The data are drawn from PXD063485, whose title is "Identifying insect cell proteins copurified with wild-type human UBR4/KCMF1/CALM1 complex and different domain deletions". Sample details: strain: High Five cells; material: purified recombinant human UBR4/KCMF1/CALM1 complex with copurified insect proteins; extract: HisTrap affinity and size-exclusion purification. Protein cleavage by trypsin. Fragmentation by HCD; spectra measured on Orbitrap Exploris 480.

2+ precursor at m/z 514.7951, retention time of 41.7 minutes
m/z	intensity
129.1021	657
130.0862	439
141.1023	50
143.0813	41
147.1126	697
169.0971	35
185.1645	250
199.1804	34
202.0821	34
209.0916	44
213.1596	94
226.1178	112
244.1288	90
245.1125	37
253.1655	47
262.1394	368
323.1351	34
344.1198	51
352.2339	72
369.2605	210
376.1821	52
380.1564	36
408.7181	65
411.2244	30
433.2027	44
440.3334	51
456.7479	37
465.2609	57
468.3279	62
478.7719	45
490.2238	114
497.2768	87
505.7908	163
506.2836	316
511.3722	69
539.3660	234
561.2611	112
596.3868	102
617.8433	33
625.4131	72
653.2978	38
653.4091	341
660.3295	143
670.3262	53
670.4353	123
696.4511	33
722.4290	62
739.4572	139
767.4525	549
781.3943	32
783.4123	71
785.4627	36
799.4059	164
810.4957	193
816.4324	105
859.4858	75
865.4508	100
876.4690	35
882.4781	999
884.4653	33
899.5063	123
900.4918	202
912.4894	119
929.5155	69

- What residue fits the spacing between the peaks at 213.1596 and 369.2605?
  The peaks are 156.1009 apart, matching arginine (R) with residue mass 156.1011.

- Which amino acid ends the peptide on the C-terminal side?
  Lysine [K].

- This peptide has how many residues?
  It has 10 residues.

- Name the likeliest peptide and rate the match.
  VLRVAGGNDK (almost certain, 99%)

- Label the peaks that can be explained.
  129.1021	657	y1-H2O
130.0862	439	y1-NH3
141.1023	50	?
143.0813	41	?
147.1126	697	y1
169.0971	35	?
185.1645	250	a2
199.1804	34	?
202.0821	34	?
209.0916	44	?
213.1596	94	b2
226.1178	112	?
244.1288	90	y2-H2O
245.1125	37	y2-NH3
253.1655	47	?
262.1394	368	y2
323.1351	34	?
344.1198	51	GGND internal
352.2339	72	b3-NH3
369.2605	210	b3
376.1821	52	y3
380.1564	36	?
408.7181	65	y8 2+
411.2244	30	?
433.2027	44	y4
440.3334	51	a4
456.7479	37	y9-NH3 2+
465.2609	57	y9 2+
468.3279	62	b4
478.7719	45	?
490.2238	114	y5
497.2768	87	?
505.7908	163	prec-H2O 2+
506.2836	316	prec-NH3 2+
511.3722	69	a5
539.3660	234	b5
561.2611	112	y6
596.3868	102	b6
617.8433	33	?
625.4131	72	a7
653.2978	38	?
653.4091	341	b7
660.3295	143	y7
670.3262	53	?
670.4353	123	?
696.4511	33	?
722.4290	62	?
739.4572	139	a8
767.4525	549	b8
781.3943	32	?
783.4123	71	?
785.4627	36	?
799.4059	164	y8-NH3
810.4957	193	?
816.4324	105	y8
859.4858	75	?
865.4508	100	b9-NH3
876.4690	35	?
882.4781	999	b9
884.4653	33	?
899.5063	123	?
900.4918	202	?
912.4894	119	y9-NH3
929.5155	69	y9

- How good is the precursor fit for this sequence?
  The theoretical m/z is 514.7960, which gives an error of -1.7 ppm.

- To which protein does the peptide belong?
  40S ribosomal protein S6 (LOC113503306, A0A7E5WJQ8), residues 49 to 58.